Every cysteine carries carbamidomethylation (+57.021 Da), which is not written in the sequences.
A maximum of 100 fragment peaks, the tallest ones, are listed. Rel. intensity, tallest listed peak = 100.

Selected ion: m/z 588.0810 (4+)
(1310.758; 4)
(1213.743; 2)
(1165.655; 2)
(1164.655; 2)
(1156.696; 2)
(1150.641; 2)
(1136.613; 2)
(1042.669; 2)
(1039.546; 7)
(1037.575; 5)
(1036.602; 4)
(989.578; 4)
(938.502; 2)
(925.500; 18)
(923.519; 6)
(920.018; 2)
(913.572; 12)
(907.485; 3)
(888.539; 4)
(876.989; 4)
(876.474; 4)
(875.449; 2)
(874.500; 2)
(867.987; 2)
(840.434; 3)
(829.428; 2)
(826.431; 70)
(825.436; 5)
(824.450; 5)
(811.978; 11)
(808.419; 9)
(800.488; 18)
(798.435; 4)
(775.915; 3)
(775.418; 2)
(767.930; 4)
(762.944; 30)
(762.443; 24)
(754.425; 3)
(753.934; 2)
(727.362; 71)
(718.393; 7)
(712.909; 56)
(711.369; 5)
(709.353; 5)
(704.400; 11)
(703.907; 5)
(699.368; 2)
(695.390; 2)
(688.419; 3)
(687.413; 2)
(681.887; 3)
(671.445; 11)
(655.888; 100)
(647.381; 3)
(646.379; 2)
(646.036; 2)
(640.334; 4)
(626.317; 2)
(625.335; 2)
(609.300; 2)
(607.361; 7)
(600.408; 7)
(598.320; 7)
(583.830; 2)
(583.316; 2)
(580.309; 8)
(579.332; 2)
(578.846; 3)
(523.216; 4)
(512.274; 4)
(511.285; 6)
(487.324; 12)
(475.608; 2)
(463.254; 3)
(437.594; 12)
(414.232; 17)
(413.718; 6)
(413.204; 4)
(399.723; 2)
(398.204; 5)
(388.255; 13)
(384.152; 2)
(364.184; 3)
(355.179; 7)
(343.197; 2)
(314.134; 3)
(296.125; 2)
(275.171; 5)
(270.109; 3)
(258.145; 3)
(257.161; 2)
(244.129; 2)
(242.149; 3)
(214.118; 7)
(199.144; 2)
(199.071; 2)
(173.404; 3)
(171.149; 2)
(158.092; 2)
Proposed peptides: {"KDVAPSEVVNPGDKIEALVLQK": 0.99}
Chemical formula: C104H177N27O34 | Calculated mass: 2348.2951 Da | Mass error: -0.1 ppm | Intensity explained: 85% | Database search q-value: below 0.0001 | Precursor neutral mass: 2348.295 Da | Order not shown by the fragments: K1-D2, D13-K14, Q21-K22
Ions assigned:
655.888 → y12++
727.362 → b7+
826.431 → b8+
712.909 → y13++
762.944 → y14++ isotope
762.443 → y14++
800.488 → y7+
925.500 → b9+
414.232 → b4+
388.255 → y3+
437.594 → y12+++
487.324 → y4+
913.572 → y8+
671.445 → y6+
811.978 → y15++
704.400 → y13-NH3++
808.419 → b8-H2O+
580.309 → b6-H2O+
214.118 → int VN
1039.546 → b10+
607.361 → y11++
600.408 → y5+
598.320 → b6+
355.179 → b7-H2O++
413.718 → b8++
511.285 → b5+
398.204 → int PGDK
275.171 → y2+
709.353 → b7-H2O+
703.907 → y13-H2O++
640.334 → int PGDKIE
1310.758 → y12+
798.435 → a8+
512.274 → int PSEVV
413.204 → int PSEV
258.145 → y2-NH3+
463.254 → b9++
270.109 → int PGD
578.846 → y10++
314.134 → int PSE
364.184 → b7++
907.485 → b9-H2O+
242.149 → int LQ
775.915 → b15++ isotope
699.368 → a7+
343.197 → b3+
244.129 → b2+
626.317 → int PSEVVN
475.608 → y13+++
257.161 → y2-H2O+
920.018 → y17++
384.152 → int NPGD
583.830 → prec-NH3++++
875.449 → b17++
646.036 → y18+++
1156.696 → y10+
775.418 → b15++
296.125 → int PSE-H2O
171.149 → int VV-CO
753.934 → y14-NH3++
867.987 → y16-NH3++
199.144 → int VV

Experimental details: The sample was sourced from Ferrimicrobium acidiphilum DSM 19497. Experimental condition: strain: DSM 19497; material: cells. Proteolysis: trypsin. Data were collected with HCD fragmentation on Orbitrap Fusion.